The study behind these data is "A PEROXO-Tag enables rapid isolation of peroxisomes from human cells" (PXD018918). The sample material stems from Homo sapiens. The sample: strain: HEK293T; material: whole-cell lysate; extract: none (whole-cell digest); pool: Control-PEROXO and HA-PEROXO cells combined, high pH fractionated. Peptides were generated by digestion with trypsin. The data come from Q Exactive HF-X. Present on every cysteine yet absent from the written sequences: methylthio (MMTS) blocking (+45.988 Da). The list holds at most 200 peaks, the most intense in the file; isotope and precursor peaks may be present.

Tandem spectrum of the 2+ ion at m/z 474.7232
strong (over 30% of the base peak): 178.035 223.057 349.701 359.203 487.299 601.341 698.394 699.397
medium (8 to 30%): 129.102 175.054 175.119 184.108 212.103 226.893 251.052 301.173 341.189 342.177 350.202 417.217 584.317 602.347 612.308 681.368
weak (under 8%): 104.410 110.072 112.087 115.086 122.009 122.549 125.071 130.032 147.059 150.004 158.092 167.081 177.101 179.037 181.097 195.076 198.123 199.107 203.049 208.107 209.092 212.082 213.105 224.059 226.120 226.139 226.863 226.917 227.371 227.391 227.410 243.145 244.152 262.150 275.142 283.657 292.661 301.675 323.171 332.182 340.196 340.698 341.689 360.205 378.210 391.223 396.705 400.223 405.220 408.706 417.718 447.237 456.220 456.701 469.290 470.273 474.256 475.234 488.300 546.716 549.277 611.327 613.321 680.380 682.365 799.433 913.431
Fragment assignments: {"175.119": "y1+ +R", "262.150": "y2+ +S", "359.203": "y3+ +P", "487.299": "y4+ +K", "244.152": "y4++", "601.341": "y5+ +N", "301.173": "y5++", "698.394": "y6+ +P", "349.701": "y6++", "799.433": "y7+ +T", "400.223": "y7++", "251.052": "b2+ +CT", "158.092": "y1-NH3+", "341.189": "y3-H2O+", "342.177": "y3-NH3+", "469.290": "y4-H2O+", "470.273": "y4-NH3+", "584.317": "y5-NH3+", "292.661": "y5-NH3++", "680.380": "y6-H2O+", "681.368": "y6-NH3+", "391.223": "y7-H2O++", "122.009": "a1+", "223.057": "a2+", "181.097": "internal TP-H2O", "184.108": "internal PN-CO", "199.107": "internal TP", "212.103": "internal PN", "243.145": "internal NK", "340.196": "internal PNK", "112.087": "imm. R-NH3", "213.105": "internal PN 13C", "224.059": "a2+ 13C", "301.675": "y5++ 13C", "350.202": "y6++ 13C", "360.205": "y3+ 13C", "488.300": "y4+ 13C", "602.347": "y5+ 13C", "682.365": "y6-NH3+ 13C", "699.397": "y6+ 13C"}
First choice: CTPNKPSR, 99%
Mods: only the fixed ones
Monoisotopic mass: 947.4317 Da
Error: +0.1 ppm
Matched intensity: 72%
Cleavages seen: 7 of 7
Organism: Homo sapiens
Measured neutral mass: 947.432 Da
Specificity: one end was not made by the enzyme